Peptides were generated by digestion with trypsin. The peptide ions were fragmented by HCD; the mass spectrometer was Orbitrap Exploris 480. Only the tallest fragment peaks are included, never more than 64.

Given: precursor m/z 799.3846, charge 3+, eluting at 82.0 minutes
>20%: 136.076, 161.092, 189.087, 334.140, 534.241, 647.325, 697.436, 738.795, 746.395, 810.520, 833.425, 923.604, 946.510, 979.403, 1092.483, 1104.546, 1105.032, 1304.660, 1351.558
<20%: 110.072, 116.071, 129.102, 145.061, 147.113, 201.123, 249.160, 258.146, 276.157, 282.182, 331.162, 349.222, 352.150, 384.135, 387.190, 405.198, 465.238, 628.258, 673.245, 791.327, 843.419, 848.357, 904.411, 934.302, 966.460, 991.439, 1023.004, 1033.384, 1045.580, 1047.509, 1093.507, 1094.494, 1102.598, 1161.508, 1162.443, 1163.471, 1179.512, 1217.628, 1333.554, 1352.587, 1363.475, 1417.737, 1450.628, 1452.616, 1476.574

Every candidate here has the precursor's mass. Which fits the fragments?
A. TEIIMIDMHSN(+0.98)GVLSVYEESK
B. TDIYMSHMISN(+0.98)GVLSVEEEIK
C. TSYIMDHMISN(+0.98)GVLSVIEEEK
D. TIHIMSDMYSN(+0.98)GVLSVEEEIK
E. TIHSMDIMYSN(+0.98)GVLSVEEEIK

C
b and y ions matched to peaks: 1 for A, 17 for B, 26 for C, 13 for D and 13 for E.

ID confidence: 99%
Fragment matches: 147.113: y1; 276.157: y2; 405.198: y3; 534.241: y4; 647.325: y5; 746.395: y6; 833.425: y7; 946.510: y8; 1045.580: y9; 1102.598: y10; 1217.628: y11; 1304.660: y12; 1417.737: y13; 843.419: y15++; 966.460: y17++; 1023.004: y18++; 1104.546: y19++; 189.087: b2; 352.150: b3; 465.238: b4; 848.357: b7; 979.403: b8; 1092.483: b9; 1179.512: b10; 1351.558: b12; 1450.628: b13; 129.102: y1-H2O; 258.146: y2-H2O; 387.190: y3-H2O; 334.140: b3-H2O; 1161.508: b10-H2O; 1333.554: b12-H2O; 161.092: a2; 201.123: internal IS; 384.135: internal MDH; 110.072: H immonium; 136.076: Y immonium